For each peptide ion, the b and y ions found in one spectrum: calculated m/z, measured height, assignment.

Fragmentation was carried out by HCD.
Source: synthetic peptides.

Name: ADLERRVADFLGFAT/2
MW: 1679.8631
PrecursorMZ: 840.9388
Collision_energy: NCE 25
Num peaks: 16
191.1026 20 y2
338.1711 20 y3
395.1925 10 y4
420.7379 20 b7 2+
508.2766 20 y5
513.7700 519 b9 2+
585.2991 10 b5
587.3042 30 b10 2+
626.8435 280 y11 2+
643.8462 40 b11 2+
655.3450 150 y6
672.3569 50 b12 2+
745.8912 90 b13 2+
747.9068 999 y13 2+
781.4097 180 b14 2+
1026.5327 130 b9

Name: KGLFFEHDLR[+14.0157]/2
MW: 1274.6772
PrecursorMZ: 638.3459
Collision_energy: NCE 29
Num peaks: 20
186.1237 20 b2
189.1346 90 y1
299.2078 140 b3
302.2187 999 y2
415.7114 20 y6 2+
417.2456 20 y3
446.2762 110 b4
489.2456 60 y7 2+
545.7877 70 y8 2+
554.3045 120 y4
574.2984 160 y9 2+
593.3446 60 b5
683.3471 180 y5
722.3872 50 b6
830.4155 280 y6
974.4730 549 b8
977.4839 220 y7
1087.5571 20 b9
1090.5680 20 y8
1147.5895 200 y9

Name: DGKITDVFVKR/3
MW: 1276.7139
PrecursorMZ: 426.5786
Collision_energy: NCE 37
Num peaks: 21
173.0557 30 b2
175.1190 719 y1
201.6448 50 y3 2+
275.1790 220 y4 2+
301.1506 150 b3
303.2139 490 y2
315.6583 10 b6 2+
324.7132 100 y5 2+
382.2267 30 y6 2+
402.2823 949 y3
414.2347 240 b4
432.7505 80 y7 2+
489.2926 20 y8 2+
515.2824 120 b5
549.3508 999 y4
630.3093 240 b6
648.4191 230 y5
729.3777 50 b7
763.4461 180 y6
864.4938 190 y7
977.5778 20 y8

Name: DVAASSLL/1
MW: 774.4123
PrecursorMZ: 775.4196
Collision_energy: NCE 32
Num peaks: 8
215.1026 390 b2
245.1860 110 y2
286.1397 999 b3
357.1768 659 b4
419.2500 30 y4
444.2089 110 b5
531.2409 80 b6
644.3250 30 b7

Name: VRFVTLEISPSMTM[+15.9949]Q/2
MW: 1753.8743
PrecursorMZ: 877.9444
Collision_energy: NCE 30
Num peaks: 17
147.0764 460 y1
294.1118 639 y2
395.1595 500 y3
502.3136 160 b4
526.2000 100 y4
603.3613 90 b5
710.2848 759 y6
716.4454 280 b6
731.3922 50 b13 2+
797.3168 370 y7
845.4880 729 b7
958.5720 719 b8
1045.6040 999 b9
1229.6888 230 b11
1360.7294 470 b12
1461.7770 180 b13
1608.8124 90 b14

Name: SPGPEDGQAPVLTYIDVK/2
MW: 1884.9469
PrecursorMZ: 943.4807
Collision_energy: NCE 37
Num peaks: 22
147.1128 709 y1
185.0921 340 b2
242.1135 170 b3
246.1812 999 y2
361.2082 669 y3
468.2089 80 b5
474.2922 380 y4
583.2358 160 b6
637.3555 440 y5
738.4033 490 y6
768.3159 200 b8
839.3530 679 b9
851.4873 320 y7
950.5557 30 y8
1035.4741 300 b11
1047.6085 759 y9
1118.6456 280 y10
1148.5582 70 b12
1249.6060 20 b13
1303.7256 160 y12
1418.7526 90 y13
1701.8694 30 y16